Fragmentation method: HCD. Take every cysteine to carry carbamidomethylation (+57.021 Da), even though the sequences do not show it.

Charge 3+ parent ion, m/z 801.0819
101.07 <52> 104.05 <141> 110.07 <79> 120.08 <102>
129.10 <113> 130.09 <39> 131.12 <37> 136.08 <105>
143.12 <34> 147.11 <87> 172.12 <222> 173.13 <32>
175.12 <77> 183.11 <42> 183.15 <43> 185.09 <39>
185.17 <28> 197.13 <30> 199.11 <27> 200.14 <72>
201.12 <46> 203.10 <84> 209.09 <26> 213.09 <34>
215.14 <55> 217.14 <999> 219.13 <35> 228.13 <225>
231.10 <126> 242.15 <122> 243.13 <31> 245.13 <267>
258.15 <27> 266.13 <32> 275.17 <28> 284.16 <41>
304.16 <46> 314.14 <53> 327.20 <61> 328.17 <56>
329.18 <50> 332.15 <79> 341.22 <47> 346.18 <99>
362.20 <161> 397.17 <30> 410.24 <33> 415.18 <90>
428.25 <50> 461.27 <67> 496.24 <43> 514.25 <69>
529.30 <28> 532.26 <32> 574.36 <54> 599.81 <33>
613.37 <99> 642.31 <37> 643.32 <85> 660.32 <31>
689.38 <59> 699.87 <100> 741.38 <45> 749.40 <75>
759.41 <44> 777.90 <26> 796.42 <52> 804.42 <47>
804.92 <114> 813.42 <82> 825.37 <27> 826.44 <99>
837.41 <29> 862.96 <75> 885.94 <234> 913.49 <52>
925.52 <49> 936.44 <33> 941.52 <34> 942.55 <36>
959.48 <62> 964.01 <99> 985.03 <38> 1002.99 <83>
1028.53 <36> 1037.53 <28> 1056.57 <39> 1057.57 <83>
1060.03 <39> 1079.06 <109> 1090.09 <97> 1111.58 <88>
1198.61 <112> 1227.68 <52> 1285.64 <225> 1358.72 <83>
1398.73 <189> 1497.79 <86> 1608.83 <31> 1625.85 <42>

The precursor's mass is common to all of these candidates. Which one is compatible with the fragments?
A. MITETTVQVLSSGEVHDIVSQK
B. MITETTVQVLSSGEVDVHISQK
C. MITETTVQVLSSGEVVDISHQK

A; MITETTVQVLSSGEVHDIVSQK. A count of matched b and y ions gives 25 for A, 23 for B and 22 for C.

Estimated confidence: very strong
Ion assignments:
101.07 Q immonium
104.05 M immonium
110.07 H immonium
129.10 y1-H2O
130.09 y1-NH3
147.11 y1
173.13 internal TV-CO
183.11 internal TV-H2O
185.09 internal TT-H2O
197.13 internal IT-H2O
200.14 internal VQ-CO
201.12 internal TV
203.10 internal TT
213.09 internal TE-H2O
215.14 internal IT
217.14 a2
228.13 internal VQ
231.10 internal TE
245.13 b2
258.15 y2-NH3
275.17 y2
314.14 internal TET-H2O
327.20 internal VQV
328.17 b3-H2O
329.18 internal TVQ
332.15 internal TET
341.22 internal QVL
346.18 b3
362.20 y3
428.25 internal TVQV
461.27 y4
574.36 y5
599.81 y11 2+
643.32 y12 2+
689.38 y6
699.87 y13 2+
749.40 y14 2+
804.42 y15-H2O 2+
804.92 y15-NH3 2+
813.42 y15 2+
826.44 y7
862.96 y16 2+
913.49 y17 2+
964.01 y18 2+
1028.53 y19 2+
1037.53 y9-NH3
1079.06 y20 2+
1111.58 y10
1198.61 y11
1285.64 y12
1398.73 y13
1497.79 y14
1608.83 y15-NH3
1625.85 y15